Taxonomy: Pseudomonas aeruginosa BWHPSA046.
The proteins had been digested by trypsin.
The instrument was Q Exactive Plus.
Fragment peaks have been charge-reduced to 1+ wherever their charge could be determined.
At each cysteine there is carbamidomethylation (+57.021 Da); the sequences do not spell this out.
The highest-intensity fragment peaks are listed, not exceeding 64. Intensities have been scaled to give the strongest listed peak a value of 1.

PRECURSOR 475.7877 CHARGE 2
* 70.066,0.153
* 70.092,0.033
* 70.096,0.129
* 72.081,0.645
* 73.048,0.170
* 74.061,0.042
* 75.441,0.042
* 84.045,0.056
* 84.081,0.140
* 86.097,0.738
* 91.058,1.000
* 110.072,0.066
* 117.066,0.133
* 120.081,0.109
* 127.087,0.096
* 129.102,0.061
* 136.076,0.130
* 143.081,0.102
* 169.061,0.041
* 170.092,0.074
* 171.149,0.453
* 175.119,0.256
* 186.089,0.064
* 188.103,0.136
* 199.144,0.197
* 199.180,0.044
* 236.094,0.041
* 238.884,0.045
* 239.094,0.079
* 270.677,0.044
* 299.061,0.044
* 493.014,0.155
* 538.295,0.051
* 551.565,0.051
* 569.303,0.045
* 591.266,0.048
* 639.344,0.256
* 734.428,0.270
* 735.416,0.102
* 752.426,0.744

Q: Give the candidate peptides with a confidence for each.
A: VVLTSYIR (confidence 0.95)

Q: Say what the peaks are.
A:
175.119: y1
538.295: y4
639.344: y5
752.426: y6
199.144: b2
734.428: y6-H2O
171.149: a2
72.081: V immonium
74.061: T immonium
86.097: L/I immonium
136.076: Y immonium